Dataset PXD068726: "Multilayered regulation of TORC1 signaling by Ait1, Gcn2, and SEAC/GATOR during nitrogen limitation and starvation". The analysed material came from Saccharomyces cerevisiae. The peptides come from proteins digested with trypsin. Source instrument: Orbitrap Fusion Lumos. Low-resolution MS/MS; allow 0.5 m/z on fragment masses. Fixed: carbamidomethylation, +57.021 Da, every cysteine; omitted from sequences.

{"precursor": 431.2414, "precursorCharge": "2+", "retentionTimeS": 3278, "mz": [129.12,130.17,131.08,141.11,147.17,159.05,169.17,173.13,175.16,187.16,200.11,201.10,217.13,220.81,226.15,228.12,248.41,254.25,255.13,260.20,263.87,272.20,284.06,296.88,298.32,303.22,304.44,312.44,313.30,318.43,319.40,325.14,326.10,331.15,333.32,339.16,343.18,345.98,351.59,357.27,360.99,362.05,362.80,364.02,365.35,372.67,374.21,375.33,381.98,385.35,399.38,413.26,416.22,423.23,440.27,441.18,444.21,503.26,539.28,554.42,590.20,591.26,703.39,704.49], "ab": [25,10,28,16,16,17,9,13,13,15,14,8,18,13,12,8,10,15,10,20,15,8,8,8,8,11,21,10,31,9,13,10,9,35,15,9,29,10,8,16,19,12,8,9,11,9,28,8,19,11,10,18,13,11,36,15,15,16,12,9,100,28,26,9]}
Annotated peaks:
147.17 y(1) +K
260.20 y(2) +L
374.21 y(3) +N
503.26 y(4) +E
590.20 y(5) +S
703.39 y(6) +I
159.05 b(2) +GT
272.20 b(3) +I
129.12 y(1)-H2O
141.11 b(2)-H2O
131.08 a(2)
331.15 a(4)
375.33 y(3) isotope
591.26 y(5) isotope
704.49 y(6) isotope
Candidates, best first:
* GTISENLK, 0.99
Modifications: none | Chemical formula: C36H64N10O14 | Share of listed intensity explained: 37% | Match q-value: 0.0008 | Stretches of unproven order: G1-T2